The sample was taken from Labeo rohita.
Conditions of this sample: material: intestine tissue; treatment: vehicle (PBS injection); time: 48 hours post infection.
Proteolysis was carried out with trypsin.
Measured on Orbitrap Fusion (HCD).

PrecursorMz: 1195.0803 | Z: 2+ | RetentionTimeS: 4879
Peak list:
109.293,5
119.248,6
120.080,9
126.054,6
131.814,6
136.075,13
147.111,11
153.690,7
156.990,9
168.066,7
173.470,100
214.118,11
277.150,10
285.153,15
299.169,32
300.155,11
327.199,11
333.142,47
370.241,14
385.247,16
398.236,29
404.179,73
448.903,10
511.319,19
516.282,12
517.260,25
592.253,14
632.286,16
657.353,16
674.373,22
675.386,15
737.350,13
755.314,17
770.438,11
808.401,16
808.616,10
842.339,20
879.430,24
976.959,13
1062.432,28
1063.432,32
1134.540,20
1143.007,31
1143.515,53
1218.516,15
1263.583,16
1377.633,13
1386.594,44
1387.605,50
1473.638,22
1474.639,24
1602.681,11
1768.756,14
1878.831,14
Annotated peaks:
imm(Y)	136.075
y_1	147.111
GVG internal	214.118
ANV internal	285.153
b_3	299.169
NVL internal	327.199
a_4	370.241
b_4	398.236
b_5	511.319
y_5	592.253
b_6-NH3	657.353
y_6	755.314
b_7-NH3	770.438
y_7	842.339
y_9	1062.432
y_9 isotope	1063.432
y_11	1218.516
y_13	1386.594
y_13 isotope	1387.605
y_14	1473.638
y_14 isotope	1474.639
y_15	1602.681
y_17	1878.831
Suggested sequence: IANVLYLESPAGVGYSYSDDQK (very high, 99%)
Modified residues: none
Chemical formula: C107H161N25O37
Error: -1.0 ppm
Share of listed intensity explained: 42%
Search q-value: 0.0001
Measured neutral mass: 2388.146 Da